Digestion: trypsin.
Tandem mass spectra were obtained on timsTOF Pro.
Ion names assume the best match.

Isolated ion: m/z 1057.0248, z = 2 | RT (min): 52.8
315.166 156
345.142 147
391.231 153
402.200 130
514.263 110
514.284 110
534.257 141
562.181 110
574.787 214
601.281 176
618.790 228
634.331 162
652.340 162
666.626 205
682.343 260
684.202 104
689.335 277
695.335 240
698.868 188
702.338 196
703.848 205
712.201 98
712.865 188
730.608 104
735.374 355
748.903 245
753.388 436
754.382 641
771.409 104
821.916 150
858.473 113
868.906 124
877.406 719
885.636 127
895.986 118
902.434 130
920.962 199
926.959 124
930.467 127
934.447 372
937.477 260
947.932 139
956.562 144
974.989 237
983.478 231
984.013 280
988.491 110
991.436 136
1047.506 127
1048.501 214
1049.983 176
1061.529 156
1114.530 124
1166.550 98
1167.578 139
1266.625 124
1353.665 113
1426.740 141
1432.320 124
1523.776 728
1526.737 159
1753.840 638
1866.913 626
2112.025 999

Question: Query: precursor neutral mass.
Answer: It comes to 2112.035 Da, via (m/z − 1.00728) × 2.

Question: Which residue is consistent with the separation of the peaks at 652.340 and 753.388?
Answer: A gap of 101.048 fits threonine (T), residue mass 101.048.

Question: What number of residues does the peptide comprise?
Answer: It has 20 residues.

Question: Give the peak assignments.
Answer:
689.335	y6
1061.529	y10
652.340	b6
753.388	b7
937.477	b9
1266.625	b12
1353.665	b13
712.865	b14++
1523.776	b15
1753.840	b17
877.406	b17++
1866.913	b18
983.478	b19++
634.331	b6-H2O
735.374	b7-H2O
574.787	b11-NH3++
703.848	b14-H2O++
868.906	b17-NH3++
974.989	b19-NH3++
1048.501	precursor-NH3++
315.166	internal NSL
601.281	internal PSDITS

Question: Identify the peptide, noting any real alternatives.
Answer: THVNSLTPSDITSAVDDIVE
Estimated confidence: 0.99

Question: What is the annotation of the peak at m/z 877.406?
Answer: That peak, m/z 877.406, is b17++: the first 17 residues (THVNSLTPSDITSAVDD), charge 2+.